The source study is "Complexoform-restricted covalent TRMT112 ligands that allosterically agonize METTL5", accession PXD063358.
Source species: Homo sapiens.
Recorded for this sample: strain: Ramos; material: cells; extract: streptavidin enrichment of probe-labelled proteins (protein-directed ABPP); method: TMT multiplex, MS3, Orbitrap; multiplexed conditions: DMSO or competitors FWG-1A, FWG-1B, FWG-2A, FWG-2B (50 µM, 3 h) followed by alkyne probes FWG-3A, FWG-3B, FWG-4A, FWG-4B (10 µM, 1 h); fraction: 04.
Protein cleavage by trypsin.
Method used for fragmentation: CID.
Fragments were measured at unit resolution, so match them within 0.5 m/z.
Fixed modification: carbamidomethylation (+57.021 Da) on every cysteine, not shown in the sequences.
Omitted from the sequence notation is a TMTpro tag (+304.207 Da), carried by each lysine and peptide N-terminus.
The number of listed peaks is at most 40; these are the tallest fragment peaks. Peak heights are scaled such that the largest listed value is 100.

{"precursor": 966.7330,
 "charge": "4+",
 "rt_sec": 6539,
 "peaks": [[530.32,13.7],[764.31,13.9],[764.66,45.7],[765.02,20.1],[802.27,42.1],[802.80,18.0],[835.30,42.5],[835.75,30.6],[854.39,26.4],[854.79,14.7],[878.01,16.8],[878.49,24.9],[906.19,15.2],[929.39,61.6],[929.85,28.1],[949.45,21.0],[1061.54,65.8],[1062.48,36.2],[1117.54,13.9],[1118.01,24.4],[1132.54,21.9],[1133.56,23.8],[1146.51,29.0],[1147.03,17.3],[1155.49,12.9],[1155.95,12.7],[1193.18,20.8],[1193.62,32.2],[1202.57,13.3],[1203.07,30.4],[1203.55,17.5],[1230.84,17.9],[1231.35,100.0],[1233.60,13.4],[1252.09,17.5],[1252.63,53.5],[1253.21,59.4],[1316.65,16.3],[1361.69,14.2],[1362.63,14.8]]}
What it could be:
1. EKNTSSETTM[+15.9949]EEELGLVGATADDTEAELIR: 0.90
Modifications: oxidation on M10
Molecular formula: C148[13C]14H269N37[15N]4O64S
Calculated mass: 3862.9127 Da
Explained intensity: 33%
Backbone bonds with an ion: 8 of 29
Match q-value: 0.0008
Organism: Homo sapiens
Measured neutral mass: 3862.903 Da
Order not shown by the fragments: E1-L14, G18-A19, D22-A26, E27-R30
Peaks accounted for: {"530.32": "y4", "1061.54": "y9", "1132.54": "y10", "1233.60": "y11", "1361.69": "y13", "1118.01": "b14^2+", "1146.51": "b15^2+", "1203.07": "b16^2+", "1252.63": "b17^2+", "1316.65": "b19^2+", "1193.62": "b16-H2O^2+", "1062.48": "y9 iso1", "1362.63": "y13 iso1"}